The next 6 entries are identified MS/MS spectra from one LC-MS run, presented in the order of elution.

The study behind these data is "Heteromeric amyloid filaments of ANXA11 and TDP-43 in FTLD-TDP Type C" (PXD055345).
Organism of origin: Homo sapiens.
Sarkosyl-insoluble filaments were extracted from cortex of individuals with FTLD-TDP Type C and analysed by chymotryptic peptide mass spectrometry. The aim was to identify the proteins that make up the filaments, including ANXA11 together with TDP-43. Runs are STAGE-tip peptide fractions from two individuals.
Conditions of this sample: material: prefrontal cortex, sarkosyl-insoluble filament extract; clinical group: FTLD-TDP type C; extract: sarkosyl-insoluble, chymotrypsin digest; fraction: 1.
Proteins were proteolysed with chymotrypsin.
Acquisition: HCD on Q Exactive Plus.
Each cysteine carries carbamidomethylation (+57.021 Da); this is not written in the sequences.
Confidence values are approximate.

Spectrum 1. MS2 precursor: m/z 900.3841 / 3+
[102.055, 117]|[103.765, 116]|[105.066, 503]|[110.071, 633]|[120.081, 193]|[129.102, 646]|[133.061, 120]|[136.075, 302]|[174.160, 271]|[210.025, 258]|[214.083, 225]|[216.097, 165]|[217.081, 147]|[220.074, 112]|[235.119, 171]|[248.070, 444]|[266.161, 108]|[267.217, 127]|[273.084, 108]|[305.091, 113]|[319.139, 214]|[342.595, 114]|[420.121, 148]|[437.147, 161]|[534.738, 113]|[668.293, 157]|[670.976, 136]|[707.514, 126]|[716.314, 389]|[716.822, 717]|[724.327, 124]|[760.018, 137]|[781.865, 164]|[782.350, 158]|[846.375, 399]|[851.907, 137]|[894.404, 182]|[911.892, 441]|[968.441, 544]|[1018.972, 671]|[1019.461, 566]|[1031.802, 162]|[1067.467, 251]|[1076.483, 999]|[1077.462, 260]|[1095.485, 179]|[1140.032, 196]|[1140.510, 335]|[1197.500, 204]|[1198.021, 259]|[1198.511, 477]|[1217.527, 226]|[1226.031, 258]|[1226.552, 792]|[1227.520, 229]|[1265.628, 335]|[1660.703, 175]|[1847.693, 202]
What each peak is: {"102.055": "immonium E", "220.074": "a2", "248.070": "b2", "305.091": "b3", "420.121": "b4", "781.865": "y13 2+", "846.375": "y14 2+", "911.892": "y15 2+", "968.441": "y16 2+", "1018.972": "y17 2+", "1067.467": "y18-H2O 2+", "1076.483": "y18 2+", "1140.510": "y19 2+", "1198.021": "y20 2+", "1217.527": "y21-H2O 2+", "1226.552": "y21 2+"}
Peptide candidates:
1) SCGDQN(+0.98)TLMEESAEQAQRRDEML, high, 85%
Calculated mass: 2698.1269 Da
Bond coverage: 9 of 22

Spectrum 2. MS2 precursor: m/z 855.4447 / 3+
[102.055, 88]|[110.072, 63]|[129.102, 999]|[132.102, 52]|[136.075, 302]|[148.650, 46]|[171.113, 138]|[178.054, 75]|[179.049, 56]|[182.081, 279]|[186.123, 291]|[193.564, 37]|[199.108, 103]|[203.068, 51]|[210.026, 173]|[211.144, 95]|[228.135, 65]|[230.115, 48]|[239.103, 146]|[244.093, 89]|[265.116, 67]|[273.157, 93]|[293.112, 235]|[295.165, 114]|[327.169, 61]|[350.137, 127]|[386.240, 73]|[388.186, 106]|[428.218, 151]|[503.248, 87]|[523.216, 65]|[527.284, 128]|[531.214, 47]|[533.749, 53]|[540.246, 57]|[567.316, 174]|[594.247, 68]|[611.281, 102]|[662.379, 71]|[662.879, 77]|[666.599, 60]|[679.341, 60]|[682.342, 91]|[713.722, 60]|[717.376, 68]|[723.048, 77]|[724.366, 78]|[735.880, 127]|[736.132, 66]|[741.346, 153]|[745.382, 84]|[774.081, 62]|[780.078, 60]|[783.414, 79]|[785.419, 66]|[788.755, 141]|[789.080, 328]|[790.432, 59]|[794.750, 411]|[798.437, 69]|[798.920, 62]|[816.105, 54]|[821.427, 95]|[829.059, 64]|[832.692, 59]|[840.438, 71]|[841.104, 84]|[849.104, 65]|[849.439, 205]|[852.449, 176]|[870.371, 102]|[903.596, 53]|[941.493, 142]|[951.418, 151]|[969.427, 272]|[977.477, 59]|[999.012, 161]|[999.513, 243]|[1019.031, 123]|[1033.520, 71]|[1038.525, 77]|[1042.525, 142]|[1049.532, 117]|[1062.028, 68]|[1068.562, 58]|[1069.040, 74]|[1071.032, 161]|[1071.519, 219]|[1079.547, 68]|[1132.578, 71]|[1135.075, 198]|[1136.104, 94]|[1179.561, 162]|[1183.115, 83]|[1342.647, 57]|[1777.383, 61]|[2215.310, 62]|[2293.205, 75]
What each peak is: {"136.075": "immonium Y", "171.113": "a2", "182.081": "y1", "199.108": "b2", "273.157": "internal SGK", "295.165": "y2", "327.169": "internal PTQ", "386.240": "internal SGKL", "388.186": "internal DSGK", "428.218": "b4", "527.284": "b5", "567.316": "y5", "662.379": "b12 2+", "662.879": "b12 2+ iso1", "682.342": "y6", "789.080": "y21 3+", "798.920": "b14 2+", "821.427": "y22 3+", "849.104": "p-H2O 3+", "849.439": "p-NH3 3+", "852.449": "y8", "941.493": "b17 2+", "999.012": "b18 2+", "999.513": "b18 2+ iso1", "1019.031": "y18 2+", "1033.520": "b19-H2O 2+", "1042.525": "b19 2+", "1062.028": "b20-H2O 2+", "1068.562": "y19 2+", "1071.032": "b20 2+", "1132.578": "y20 2+", "1135.075": "b21 2+", "1183.115": "y21 2+"}
Peptide candidates:
1) TPTQVKNRPTSISWDGLDSGKLY isolated at M+1, very high, 99%
Calculated mass: 2562.3078 Da
Bond coverage: 14 of 22

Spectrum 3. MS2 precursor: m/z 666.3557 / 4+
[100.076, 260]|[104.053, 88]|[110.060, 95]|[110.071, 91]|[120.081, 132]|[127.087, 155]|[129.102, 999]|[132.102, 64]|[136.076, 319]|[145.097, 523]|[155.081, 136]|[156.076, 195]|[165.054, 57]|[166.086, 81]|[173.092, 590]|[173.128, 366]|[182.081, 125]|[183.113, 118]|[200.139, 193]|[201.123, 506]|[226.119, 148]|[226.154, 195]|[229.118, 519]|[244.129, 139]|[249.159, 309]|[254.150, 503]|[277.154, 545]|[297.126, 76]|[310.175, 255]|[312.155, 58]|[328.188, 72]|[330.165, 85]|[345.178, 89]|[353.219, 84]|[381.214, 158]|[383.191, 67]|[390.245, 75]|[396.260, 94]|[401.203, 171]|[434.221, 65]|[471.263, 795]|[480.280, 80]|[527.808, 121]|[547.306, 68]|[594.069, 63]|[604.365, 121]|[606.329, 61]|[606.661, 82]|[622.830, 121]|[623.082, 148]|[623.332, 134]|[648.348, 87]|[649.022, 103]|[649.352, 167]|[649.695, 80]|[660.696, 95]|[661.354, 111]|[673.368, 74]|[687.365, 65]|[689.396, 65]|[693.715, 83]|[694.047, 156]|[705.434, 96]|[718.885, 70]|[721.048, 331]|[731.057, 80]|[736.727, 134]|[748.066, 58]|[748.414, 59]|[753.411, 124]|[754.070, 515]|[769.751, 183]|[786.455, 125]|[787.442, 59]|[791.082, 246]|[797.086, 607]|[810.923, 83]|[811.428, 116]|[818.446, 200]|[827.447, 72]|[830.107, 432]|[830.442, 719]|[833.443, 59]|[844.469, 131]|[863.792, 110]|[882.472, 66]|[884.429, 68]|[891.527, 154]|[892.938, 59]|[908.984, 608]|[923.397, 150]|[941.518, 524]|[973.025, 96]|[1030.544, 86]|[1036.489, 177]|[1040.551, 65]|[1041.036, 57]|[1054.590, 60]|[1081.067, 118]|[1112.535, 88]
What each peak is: {"104.053": "immonium M", "136.076": "immonium Y", "145.097": "a2", "155.081": "b2-H2O", "173.092": "b2", "182.081": "y1", "254.150": "b3-H2O", "310.175": "y2", "312.155": "internal PVD", "328.188": "internal VEV", "330.165": "internal TVE", "345.178": "internal TDK", "353.219": "y6 2+", "381.214": "y3", "383.191": "b4-H2O", "396.260": "internal PKVA", "401.203": "b4", "480.280": "y4", "606.329": "y16 3+", "606.661": "y16 3+ iso1", "622.830": "y22 4+", "623.082": "y22 4+ iso1", "623.332": "y22 4+ iso2", "649.022": "y17 3+", "649.352": "y17 3+ iso1", "661.354": "p-H2O 4+", "687.365": "y18 3+", "705.434": "y6", "721.048": "y19 3+", "753.411": "y13 2+", "754.070": "y20 3+", "797.086": "y21 3+", "810.923": "y14 2+", "811.428": "y14 2+ iso1", "830.107": "y22 3+", "830.442": "y22 3+ iso1", "863.792": "y23 3+", "908.984": "y16 2+", "973.025": "y17 2+", "1030.544": "y18 2+", "1040.551": "b10", "1081.067": "y19 2+"}
Peptide candidates:
1) ATVEVTDKPVDEALREAMPKVAKY isolated at M+2, very high, 99%
Calculated mass: 2659.3891 Da
Bond coverage: 15 of 23

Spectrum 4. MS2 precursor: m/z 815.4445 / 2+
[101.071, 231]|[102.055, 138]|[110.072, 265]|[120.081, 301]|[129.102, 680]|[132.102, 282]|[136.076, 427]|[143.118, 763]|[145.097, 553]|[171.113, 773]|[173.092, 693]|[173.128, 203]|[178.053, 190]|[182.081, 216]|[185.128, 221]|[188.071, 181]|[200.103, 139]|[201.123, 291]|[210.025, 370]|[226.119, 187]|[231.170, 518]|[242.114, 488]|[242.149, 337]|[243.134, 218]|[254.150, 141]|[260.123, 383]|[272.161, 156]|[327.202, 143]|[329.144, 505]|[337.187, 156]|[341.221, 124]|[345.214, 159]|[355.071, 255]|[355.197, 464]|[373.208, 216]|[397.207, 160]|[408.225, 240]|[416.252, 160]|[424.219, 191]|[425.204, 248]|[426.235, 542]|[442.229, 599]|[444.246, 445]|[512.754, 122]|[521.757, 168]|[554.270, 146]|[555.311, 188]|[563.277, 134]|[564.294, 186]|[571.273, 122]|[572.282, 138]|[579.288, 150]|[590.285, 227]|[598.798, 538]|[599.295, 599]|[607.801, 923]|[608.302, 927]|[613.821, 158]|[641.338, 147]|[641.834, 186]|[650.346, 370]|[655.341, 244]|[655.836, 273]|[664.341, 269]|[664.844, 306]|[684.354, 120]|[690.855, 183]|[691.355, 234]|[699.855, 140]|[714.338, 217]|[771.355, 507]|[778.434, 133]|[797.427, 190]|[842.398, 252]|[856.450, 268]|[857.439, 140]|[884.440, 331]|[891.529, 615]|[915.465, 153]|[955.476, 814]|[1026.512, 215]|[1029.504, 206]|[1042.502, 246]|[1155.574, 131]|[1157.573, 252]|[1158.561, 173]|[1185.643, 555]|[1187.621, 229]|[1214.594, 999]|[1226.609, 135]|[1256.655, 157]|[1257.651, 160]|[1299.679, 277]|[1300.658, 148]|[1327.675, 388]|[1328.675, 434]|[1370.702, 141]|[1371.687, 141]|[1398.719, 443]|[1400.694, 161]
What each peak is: {"101.071": "immonium Q", "132.102": "y1", "145.097": "a2", "173.092": "b2", "231.170": "y2", "242.114": "b3-H2O", "242.149": "internal GIA", "254.150": "internal ASL-H2O", "260.123": "b3", "272.161": "internal ASL", "345.214": "a4", "355.197": "b4-H2O", "373.208": "b4", "416.252": "a5", "426.235": "b5-H2O", "444.246": "b5", "579.288": "b11 2+", "598.798": "b12-H2O 2+", "599.295": "b12-NH3 2+", "607.801": "b12 2+", "608.302": "b12 2+ iso1", "655.341": "b13-H2O 2+", "655.836": "b13-NH3 2+", "664.341": "b13 2+", "664.844": "b13 2+ iso1", "690.855": "b14-H2O 2+", "691.355": "b14-NH3 2+", "699.855": "b14 2+", "714.338": "internal PRMSNQ", "915.465": "b9", "1029.504": "b10", "1157.573": "b11", "1185.643": "y11", "1214.594": "b12", "1299.679": "a13", "1327.675": "b13", "1328.675": "b13 iso1", "1398.719": "b14"}
Peptide candidates:
1) TASLAPRMSNQGIAVL isolated at M+1, very high, 99%
Calculated mass: 1627.8716 Da
Bond coverage: 11 of 15

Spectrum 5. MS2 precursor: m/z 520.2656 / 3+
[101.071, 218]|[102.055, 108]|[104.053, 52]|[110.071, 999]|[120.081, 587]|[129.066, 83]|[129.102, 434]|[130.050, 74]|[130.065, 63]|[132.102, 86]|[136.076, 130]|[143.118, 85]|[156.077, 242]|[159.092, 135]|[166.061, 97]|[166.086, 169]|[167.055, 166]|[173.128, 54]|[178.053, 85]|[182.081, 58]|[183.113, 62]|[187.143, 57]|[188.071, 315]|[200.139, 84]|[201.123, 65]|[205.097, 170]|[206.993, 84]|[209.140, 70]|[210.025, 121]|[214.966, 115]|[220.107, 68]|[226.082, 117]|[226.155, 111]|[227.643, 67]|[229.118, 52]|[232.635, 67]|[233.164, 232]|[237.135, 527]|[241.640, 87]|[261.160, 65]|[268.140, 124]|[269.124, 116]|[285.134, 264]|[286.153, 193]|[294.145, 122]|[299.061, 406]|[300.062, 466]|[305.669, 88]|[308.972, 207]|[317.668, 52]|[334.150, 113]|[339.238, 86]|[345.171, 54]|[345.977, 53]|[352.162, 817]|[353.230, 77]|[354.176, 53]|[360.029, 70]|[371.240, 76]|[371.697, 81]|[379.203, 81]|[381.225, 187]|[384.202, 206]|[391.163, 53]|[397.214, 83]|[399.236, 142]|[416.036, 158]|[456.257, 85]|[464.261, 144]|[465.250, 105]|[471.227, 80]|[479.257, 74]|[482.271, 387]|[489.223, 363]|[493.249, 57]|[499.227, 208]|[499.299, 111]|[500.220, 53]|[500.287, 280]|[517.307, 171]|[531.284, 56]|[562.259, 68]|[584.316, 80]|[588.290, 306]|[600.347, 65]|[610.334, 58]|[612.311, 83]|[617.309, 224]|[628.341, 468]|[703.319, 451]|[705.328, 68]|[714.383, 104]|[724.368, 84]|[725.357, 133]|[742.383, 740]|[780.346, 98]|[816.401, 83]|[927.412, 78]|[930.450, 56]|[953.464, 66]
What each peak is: {"101.071": "immonium Q", "102.055": "a1", "110.071": "immonium H", "120.081": "immonium F", "159.092": "immonium W", "201.123": "internal LD-CO", "205.097": "y1", "209.140": "internal VH-CO", "229.118": "internal LD", "237.135": "internal VH", "241.640": "b4-H2O 2+", "268.140": "b2-H2O", "269.124": "b2-NH3", "285.134": "internal HF", "286.153": "b2", "305.669": "b5-H2O 2+", "352.162": "y2", "371.240": "a3", "371.697": "b6 2+", "381.225": "b3-H2O", "384.202": "internal VHF", "399.236": "b3", "482.271": "b4-H2O", "489.223": "y3", "499.227": "internal DVHF", "499.299": "internal RITQ", "500.287": "b4", "588.290": "y4", "600.347": "a5", "610.334": "b5-H2O", "628.341": "b5", "703.319": "y5", "714.383": "a6", "724.368": "b6-H2O", "725.357": "b6-NH3", "742.383": "b6", "816.401": "y6", "930.450": "y7", "953.464": "b8-NH3"}
Peptide candidates:
1) ERITQNLDVHFW isolated at M+1, very high, 99%
Calculated mass: 1556.7736 Da
Bond coverage: 10 of 11

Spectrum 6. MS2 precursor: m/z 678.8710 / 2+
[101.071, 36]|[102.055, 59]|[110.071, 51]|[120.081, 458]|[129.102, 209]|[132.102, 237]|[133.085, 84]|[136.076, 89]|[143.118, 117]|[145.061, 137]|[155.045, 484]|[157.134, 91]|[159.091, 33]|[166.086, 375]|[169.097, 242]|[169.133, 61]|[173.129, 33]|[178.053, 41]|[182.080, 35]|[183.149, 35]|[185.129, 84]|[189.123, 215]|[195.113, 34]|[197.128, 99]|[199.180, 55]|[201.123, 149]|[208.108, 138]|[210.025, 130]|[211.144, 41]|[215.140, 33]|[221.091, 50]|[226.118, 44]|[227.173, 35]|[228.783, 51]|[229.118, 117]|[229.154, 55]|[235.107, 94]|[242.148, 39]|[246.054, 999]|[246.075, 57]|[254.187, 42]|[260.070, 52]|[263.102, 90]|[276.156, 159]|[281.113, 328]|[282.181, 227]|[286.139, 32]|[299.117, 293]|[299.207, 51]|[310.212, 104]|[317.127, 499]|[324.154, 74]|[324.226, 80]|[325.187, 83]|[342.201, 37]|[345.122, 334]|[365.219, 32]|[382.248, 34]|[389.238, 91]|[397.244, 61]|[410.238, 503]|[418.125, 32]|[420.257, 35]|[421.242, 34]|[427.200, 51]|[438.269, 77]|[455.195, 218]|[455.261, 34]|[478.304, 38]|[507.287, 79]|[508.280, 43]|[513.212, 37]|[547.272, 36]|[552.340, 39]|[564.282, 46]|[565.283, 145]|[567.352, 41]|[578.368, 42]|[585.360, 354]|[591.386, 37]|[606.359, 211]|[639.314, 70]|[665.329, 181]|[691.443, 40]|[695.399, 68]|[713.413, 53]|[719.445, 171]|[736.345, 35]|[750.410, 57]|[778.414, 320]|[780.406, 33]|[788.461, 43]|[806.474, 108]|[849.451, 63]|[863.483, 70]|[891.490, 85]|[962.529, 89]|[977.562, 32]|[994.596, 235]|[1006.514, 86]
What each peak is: {"102.055": "immonium E", "120.081": "immonium F", "157.134": "a2", "166.086": "y1", "185.129": "b2", "254.187": "a3", "263.102": "y2-H2O", "281.113": "y2", "282.181": "b3", "507.287": "y4", "508.280": "b5", "639.314": "b6", "849.451": "b8", "962.529": "b9"}
Peptide candidates:
1) ALPPEMPILIDF isolated at M+1, high, 95%
Calculated mass: 1354.7207 Da
Bond coverage: 8 of 11